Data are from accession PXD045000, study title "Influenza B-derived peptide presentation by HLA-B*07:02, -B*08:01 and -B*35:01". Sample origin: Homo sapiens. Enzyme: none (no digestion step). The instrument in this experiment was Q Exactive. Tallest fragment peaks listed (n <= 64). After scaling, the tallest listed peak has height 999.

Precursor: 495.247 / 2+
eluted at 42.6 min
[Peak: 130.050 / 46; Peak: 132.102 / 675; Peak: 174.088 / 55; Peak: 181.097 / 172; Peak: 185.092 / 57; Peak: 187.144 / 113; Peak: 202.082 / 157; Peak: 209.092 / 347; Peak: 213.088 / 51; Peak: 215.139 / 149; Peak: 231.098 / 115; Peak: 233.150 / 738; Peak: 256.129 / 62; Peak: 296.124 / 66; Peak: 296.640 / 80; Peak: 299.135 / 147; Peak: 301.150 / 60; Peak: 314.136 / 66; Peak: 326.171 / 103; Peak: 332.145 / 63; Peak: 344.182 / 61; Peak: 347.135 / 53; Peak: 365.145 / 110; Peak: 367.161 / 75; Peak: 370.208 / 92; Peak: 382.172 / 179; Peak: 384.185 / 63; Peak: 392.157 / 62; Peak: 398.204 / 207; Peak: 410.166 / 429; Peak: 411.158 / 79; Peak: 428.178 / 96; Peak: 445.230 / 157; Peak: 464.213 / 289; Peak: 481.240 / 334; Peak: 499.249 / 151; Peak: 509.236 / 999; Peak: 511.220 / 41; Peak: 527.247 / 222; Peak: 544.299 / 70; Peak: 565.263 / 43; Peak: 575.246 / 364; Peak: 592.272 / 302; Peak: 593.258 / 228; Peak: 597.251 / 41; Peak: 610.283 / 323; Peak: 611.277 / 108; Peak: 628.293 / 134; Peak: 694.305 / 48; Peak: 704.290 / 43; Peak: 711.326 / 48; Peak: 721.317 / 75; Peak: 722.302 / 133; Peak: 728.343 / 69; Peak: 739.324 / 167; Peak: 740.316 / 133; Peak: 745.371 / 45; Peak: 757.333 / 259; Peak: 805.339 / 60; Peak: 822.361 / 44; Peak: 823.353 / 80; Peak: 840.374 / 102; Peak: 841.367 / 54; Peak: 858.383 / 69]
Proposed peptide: EPSNVTETL
Probability correct: 0.99
Other contenders: none in contention
Modified residues: none
Monoisotopic mass: 988.4713 Da
Cleavages seen: 6 of 8
Neutral mass: 988.479 Da
Residues the ladder does not order: E1-S3
Matched peaks:
b_5-18: 509.236
y_2: 233.150
y_1: 132.102
b_4-18: 410.166
b_2-18: 209.092
b_6-18: 610.283
b_7: 757.333
b_5: 527.247
int. PSNV: 398.204
b_7-18: 739.324
int. SN: 202.082
y_4-18: 445.230
a_5: 499.249
y_2-18: 215.139
int. PSN: 299.135
b_6: 628.293
b_7-17: 740.316
int. TE: 231.098
b_8-18: 840.374
b_4: 428.178
y_5-18: 544.299
b_8: 858.383
b_3: 314.136
b_3-18: 296.124
int. TET: 332.145
y_3-18: 344.182
int. SNV: 301.150
int. PS: 185.092
int. SN-28: 174.088
int. TE-18: 213.088
y_7-18: 745.371